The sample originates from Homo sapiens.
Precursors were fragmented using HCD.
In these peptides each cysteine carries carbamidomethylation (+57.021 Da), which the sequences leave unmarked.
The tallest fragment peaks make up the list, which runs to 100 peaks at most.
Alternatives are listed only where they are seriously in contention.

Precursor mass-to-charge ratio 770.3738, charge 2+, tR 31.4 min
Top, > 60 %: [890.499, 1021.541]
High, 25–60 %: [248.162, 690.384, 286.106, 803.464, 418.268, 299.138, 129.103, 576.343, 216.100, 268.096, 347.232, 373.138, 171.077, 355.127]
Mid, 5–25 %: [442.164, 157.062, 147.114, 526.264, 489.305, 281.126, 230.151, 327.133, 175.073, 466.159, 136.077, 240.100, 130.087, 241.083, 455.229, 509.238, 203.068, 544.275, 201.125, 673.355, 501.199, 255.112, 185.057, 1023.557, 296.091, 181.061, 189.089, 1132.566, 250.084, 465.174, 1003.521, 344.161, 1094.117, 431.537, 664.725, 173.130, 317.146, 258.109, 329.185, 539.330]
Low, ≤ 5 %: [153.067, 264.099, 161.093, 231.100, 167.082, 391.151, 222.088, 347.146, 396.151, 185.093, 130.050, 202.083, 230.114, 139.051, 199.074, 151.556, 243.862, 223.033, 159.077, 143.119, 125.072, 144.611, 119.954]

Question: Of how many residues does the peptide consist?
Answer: Residues: 15.

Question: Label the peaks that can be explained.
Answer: 147.11 [y1 +K], 248.16 [y2 +T], 347.23 [y3 +V], 418.27 [y4 +A], 489.31 [y5 +A], 576.34 [y6 +S], 690.38 [y7 +N], 803.46 [y8 +L], 890.50 [y9 +S], 1021.54 [y10 +M], 203.07 [b2 +DS], 391.15 [b4 +TS], 129.10 [y1-H2O], 130.09 [y1-NH3], 230.15 [y2-H2O], 673.36 [y7-NH3], 1003.52 [y10-H2O], 1132.57 [y11-NH3], 185.06 [b2-H2O], 286.11 [b3-H2O], 373.14 [b4-H2O], 501.20 [b5-H2O], 175.07 [a2], 159.08 [SA internal], 161.09 [ST-CO internal], 171.08 [ST-H2O internal], 173.13 [SL-CO internal], 189.09 [ST internal], 201.13 [SL internal], 202.08 [NS internal], 216.10 [SQ internal], 230.11 [SAA internal], 299.14 [TSQ-H2O internal], 317.15 [TSQ internal], 329.19 [SAAV internal], 344.16 [NSAA internal]

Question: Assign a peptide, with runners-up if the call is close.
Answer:
  DSTSQMSLNSAAVTK (prob. 0.99)

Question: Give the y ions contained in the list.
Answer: y1, y2, y3, y4, y5, y6, y7, y8, y9 and y10.

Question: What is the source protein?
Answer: Serine-rich coiled-coil domain-containing protein 1 (CCSER1, Q9C0I3), residues 291 to 305.